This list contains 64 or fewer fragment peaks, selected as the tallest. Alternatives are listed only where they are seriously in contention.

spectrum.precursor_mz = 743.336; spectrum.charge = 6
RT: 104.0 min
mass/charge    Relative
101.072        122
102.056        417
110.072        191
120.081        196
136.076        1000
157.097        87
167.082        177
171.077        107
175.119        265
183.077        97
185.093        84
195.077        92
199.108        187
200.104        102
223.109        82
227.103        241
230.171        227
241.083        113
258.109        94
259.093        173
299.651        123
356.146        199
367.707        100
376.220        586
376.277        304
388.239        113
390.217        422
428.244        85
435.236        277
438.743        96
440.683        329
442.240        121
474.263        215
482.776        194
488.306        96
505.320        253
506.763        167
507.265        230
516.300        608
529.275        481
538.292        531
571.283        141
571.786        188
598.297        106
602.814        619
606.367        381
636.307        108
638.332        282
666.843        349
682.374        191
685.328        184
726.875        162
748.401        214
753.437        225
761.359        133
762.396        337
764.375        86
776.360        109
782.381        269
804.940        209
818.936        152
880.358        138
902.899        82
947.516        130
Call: [TMT6plex]-ASQPS[Phospho]PPAQEAGYSTLAQSYTPDHPSELPEEPSS[Phospho]PQER
Match probability: 0.60
Next best: anything else (confidence 0.40)
Fragment annotation: [(175.119, "y1+ +R"), (529.275, "y4+ +PQE"), (880.358, "y7+ +PSS[Phospho]"), (440.683, "y7++"), (388.239, "b2+ +[TMT6plex]-AS"), (516.300, "b3+ +Q"), (598.297, "y5-H3PO4+"), (299.651, "y5-H3PO4++"), (685.328, "y6-H3PO4+"), (782.381, "y7-H3PO4+"), (682.374, "b5-H3PO4+"), (947.516, "b8-H3PO4+"), (488.306, "a3+"), (258.109, "internal EAG"), (356.146, "internal PEE"), (101.072, "Q immonium"), (102.056, "E immonium"), (110.072, "H immonium"), (136.076, "Y immonium"), (230.171, "cleaved tag")]

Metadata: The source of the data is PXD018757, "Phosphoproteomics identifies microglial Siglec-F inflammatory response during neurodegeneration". The sample was prepared from Mus musculus. The sample: method: TMT labelled, phosphopeptide enrichment, LC-MS/MS. Digestion of the proteins employed trypsin. Fragmentation was done with HCD.